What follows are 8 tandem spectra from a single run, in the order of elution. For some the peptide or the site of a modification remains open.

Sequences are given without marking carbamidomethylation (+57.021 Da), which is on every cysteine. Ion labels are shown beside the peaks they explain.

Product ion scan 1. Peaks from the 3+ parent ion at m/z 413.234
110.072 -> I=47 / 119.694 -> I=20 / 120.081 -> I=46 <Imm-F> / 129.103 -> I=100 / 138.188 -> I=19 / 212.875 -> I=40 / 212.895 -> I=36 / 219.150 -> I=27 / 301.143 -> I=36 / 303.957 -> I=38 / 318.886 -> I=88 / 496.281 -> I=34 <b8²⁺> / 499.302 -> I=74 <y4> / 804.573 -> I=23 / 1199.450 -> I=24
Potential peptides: {"KVEAYFPRAR via the M+1 peak": "45%"}

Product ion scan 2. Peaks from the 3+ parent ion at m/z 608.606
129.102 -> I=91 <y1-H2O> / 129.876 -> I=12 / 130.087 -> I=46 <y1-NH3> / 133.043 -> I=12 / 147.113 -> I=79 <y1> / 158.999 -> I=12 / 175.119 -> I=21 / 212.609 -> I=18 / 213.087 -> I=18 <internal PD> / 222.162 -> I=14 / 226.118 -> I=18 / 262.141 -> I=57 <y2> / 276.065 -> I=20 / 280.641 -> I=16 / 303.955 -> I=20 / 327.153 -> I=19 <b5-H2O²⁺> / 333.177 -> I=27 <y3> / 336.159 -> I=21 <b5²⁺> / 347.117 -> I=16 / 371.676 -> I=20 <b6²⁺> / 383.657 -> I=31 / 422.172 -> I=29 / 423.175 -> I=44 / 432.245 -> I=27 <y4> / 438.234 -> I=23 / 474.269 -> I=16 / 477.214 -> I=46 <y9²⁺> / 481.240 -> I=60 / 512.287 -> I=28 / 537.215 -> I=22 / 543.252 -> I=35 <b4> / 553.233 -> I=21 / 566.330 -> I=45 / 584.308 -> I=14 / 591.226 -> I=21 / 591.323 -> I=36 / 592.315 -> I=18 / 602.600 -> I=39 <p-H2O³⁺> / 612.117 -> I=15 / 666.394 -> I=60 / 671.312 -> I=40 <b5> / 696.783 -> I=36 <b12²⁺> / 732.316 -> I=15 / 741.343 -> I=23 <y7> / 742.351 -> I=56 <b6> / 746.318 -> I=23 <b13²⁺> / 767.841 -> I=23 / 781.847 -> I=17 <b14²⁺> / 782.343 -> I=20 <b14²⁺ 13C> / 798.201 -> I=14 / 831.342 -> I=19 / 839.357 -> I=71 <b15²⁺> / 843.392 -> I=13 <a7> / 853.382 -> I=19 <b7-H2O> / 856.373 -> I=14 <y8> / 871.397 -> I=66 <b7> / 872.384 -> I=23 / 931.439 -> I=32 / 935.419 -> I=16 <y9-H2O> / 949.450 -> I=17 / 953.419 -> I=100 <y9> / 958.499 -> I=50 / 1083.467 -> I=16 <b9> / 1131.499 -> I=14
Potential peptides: {"QREEQAEPDGTEVADK with a sodium ion in place of a proton (+21.982 Da) (unlocalised)": "90%"}

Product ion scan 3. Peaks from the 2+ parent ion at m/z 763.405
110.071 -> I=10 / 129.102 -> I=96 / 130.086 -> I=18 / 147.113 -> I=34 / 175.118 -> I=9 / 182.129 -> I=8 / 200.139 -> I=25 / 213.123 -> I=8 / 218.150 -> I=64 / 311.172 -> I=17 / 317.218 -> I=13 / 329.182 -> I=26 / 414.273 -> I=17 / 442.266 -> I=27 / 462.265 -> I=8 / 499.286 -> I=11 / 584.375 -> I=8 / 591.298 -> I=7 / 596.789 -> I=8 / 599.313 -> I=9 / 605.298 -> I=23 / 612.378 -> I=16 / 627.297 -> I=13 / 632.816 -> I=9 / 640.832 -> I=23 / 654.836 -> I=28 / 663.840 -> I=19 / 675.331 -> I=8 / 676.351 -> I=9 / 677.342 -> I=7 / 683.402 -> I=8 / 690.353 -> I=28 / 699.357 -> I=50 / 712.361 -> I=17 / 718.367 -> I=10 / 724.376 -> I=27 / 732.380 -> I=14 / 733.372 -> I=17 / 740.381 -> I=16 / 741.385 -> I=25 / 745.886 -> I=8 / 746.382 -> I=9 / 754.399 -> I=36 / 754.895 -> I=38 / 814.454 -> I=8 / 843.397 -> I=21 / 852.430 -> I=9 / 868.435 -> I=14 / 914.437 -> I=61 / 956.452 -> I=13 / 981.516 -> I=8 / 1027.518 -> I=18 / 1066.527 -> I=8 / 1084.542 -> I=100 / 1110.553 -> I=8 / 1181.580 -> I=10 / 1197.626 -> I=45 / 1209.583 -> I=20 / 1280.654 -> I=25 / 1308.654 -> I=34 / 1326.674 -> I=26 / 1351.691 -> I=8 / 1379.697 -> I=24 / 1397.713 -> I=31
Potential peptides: no confident match

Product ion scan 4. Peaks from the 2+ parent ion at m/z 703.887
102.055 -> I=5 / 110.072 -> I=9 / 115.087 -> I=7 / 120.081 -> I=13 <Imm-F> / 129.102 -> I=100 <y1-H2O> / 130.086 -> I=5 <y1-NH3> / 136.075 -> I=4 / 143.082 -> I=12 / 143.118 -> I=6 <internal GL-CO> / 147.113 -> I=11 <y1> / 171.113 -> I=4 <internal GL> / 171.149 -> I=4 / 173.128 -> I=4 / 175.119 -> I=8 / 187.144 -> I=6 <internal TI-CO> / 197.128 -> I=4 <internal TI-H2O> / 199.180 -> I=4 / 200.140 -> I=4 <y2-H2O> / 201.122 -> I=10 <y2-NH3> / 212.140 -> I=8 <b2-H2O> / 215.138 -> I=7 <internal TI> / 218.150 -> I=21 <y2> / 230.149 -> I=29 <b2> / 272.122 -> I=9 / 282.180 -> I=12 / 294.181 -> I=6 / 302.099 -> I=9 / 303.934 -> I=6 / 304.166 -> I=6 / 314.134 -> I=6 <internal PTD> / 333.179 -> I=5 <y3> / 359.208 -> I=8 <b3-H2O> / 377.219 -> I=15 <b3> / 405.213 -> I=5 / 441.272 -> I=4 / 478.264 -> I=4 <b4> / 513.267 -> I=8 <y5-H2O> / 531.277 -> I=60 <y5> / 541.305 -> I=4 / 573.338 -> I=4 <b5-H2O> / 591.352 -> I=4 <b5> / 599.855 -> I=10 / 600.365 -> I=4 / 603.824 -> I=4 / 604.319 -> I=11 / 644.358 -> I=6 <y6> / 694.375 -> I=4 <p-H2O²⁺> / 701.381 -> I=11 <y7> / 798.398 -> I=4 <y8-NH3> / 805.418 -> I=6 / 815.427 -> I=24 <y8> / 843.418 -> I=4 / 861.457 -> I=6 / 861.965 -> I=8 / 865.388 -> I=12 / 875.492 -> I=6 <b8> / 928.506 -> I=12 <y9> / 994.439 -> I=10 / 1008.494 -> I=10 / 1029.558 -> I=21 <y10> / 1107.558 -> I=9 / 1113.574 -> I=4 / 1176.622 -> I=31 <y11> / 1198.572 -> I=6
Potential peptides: {"TKFTINGLPTDAK via the M+1 peak": "99%"}
Protein match: Myosin-binding protein C, slow-type (Mybpc1, A0A571BEN1)
Taxon: Mus musculus

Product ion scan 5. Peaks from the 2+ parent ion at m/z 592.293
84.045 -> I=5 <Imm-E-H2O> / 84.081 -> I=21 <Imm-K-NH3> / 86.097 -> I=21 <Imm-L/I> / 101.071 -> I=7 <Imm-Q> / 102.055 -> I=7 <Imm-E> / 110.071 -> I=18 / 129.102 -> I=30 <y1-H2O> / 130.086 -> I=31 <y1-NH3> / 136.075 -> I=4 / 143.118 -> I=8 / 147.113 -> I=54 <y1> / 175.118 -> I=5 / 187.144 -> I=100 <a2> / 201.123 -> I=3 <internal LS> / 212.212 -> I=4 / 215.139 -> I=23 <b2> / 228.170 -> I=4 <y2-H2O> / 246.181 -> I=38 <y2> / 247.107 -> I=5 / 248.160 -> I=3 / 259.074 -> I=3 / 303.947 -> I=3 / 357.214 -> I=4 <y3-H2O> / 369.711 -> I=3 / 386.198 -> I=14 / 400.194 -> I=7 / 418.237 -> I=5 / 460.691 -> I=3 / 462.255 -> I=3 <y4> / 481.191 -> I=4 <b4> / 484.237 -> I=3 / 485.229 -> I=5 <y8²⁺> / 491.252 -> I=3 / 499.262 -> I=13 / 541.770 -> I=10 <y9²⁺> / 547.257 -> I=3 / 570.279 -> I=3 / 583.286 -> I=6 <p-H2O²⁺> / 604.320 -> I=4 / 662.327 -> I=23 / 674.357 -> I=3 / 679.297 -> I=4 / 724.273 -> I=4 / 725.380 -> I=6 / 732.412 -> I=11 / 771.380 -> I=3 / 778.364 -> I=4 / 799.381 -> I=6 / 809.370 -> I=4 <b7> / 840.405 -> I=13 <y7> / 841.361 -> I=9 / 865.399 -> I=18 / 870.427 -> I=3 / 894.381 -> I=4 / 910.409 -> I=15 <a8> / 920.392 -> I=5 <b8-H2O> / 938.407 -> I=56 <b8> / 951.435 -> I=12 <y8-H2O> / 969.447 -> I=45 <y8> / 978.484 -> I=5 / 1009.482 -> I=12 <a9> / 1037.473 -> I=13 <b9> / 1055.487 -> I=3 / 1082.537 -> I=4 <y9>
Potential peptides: {"TLEDQLSEVK plus a sodium ion in place of a proton (+21.982 Da), site not determined": "90%"}
Protein match: Myosin-4 (Myh4, Q5SX39)
Taxon: Mus musculus

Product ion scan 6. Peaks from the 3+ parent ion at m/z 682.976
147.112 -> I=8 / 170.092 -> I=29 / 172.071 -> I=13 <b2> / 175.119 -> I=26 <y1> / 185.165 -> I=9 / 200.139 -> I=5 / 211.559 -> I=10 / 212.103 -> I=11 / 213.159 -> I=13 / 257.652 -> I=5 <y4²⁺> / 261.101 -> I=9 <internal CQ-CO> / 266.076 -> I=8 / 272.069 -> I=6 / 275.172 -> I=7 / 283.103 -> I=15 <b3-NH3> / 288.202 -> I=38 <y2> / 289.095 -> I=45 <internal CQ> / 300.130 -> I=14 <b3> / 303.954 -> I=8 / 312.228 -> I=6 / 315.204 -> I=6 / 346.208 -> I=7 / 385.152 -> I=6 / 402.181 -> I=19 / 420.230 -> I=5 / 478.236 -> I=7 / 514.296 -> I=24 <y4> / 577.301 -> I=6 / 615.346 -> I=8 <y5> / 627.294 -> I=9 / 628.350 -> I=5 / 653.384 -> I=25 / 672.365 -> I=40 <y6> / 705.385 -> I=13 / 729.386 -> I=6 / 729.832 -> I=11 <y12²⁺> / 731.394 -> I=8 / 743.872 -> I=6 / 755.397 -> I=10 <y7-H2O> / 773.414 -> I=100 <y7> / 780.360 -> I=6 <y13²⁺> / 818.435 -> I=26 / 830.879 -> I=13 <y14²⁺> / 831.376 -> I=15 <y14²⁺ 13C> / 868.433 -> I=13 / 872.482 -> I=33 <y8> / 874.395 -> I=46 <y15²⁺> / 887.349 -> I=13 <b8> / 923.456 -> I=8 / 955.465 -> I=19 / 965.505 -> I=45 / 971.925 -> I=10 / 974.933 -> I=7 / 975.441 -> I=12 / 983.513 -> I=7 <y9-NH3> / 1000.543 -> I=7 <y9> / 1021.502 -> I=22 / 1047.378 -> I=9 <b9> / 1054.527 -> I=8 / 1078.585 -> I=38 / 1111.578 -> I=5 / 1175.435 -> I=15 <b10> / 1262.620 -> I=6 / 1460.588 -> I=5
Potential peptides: {"NGQSTTFECQVTGTPEIR + a sodium ion in place of a proton (+21.982 Da) (site open)": "90%"}
Protein match: Titin (Ttn, A2ASS6)
Taxon: Mus musculus

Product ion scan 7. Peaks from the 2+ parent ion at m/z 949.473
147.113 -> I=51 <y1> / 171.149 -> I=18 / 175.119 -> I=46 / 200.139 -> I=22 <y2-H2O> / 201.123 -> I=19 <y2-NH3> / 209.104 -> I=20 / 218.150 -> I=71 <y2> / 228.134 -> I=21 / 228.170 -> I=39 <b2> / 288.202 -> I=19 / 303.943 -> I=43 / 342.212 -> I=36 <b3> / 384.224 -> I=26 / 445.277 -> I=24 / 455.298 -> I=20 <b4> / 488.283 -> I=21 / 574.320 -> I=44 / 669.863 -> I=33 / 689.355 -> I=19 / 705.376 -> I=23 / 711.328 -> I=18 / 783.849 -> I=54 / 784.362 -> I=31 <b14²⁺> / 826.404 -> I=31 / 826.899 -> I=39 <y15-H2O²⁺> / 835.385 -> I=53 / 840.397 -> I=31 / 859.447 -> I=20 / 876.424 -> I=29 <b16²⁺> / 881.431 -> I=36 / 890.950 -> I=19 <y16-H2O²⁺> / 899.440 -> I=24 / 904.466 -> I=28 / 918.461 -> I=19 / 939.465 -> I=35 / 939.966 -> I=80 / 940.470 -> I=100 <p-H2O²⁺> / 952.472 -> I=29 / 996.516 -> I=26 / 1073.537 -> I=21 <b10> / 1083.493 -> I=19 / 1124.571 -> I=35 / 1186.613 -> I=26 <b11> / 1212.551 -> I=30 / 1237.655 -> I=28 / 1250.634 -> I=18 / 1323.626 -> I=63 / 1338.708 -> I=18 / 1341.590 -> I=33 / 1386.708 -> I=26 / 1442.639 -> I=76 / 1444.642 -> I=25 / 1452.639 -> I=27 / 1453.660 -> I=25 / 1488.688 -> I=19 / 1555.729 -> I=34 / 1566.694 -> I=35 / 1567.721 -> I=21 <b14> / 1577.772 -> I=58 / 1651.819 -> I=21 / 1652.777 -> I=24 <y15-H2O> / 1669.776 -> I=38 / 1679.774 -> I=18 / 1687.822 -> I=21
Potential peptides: {"VKNLTEEMAGLDEIIAK with an aluminium ion in place of three protons (+23.958 Da); the site is not settled": "90%"}
Protein match: Myosin-6 (Myh6, Q02566)
Taxon: Mus musculus

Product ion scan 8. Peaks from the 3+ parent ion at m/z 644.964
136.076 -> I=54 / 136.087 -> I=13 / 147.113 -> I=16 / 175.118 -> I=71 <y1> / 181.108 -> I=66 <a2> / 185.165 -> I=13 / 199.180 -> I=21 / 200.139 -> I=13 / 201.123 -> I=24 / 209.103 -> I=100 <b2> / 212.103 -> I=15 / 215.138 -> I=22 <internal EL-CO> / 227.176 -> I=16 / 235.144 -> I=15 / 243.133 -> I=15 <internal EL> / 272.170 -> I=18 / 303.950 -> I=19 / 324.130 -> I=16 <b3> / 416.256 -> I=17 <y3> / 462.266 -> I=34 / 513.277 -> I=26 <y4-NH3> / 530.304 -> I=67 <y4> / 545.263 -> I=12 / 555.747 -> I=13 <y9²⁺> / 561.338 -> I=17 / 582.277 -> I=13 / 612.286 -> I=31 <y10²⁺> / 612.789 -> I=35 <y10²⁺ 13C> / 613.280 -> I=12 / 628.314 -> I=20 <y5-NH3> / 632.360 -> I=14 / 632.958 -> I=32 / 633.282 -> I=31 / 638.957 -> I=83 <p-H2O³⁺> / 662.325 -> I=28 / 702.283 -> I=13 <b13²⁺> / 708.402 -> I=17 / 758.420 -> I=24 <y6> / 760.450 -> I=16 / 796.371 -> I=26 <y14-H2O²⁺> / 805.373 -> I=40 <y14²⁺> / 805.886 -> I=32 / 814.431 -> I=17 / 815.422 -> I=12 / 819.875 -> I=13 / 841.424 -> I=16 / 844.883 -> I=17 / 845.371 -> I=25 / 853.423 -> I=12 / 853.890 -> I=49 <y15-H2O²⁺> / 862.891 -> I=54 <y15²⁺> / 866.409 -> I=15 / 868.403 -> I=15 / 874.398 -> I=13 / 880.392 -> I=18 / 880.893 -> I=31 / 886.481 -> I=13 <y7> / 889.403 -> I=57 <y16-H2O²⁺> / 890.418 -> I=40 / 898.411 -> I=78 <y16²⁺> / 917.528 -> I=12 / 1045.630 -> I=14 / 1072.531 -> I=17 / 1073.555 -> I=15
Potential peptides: {"HADSVAELGEQIDNLQR and a potassium ion in place of a proton (+37.956 Da), position not fixed by the fragments": "90%"}

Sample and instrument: The biological source of the sample is Mus musculus. Enzyme used for proteolysis: trypsin. Setup: Q Exactive HF, HCD.